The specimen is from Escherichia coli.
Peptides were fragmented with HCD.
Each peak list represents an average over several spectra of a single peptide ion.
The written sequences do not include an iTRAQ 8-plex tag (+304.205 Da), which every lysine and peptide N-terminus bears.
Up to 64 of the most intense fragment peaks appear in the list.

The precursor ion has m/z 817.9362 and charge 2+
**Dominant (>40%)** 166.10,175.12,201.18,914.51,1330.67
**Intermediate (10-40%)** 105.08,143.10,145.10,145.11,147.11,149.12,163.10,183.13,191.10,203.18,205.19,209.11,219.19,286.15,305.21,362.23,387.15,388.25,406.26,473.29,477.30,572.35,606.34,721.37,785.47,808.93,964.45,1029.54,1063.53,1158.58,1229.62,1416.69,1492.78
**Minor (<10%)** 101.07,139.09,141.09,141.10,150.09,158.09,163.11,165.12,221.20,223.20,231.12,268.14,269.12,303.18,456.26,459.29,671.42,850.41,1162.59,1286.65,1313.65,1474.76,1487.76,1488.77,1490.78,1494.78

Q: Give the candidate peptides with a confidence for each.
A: TAEDENVVGLQR - 0.99

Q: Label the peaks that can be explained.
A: 101.07 immonium Q; 158.09 y1-NH3; 175.12 y1; 286.15 y2-NH3; 303.18 y2; 305.21 tag ion; 406.26 b1; 456.26 y4-NH3; 459.29 b2-H2O; 473.29 y4; 477.30 b2; 572.35 y5; 606.34 b3; 671.42 y6; 721.37 b4; 785.47 y7; 808.93 parent-H2O++; 850.41 b5; 914.51 y8; 964.45 b6; 1029.54 y9; 1063.53 b7; 1158.58 y10; 1162.59 b8; 1229.62 y11

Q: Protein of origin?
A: DNA gyrase subunit A (gyrA, P0AES4), residues 827 to 838.

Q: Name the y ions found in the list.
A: y1, y2, y4, y5, y6, y7, y8, y9, y10 and y11.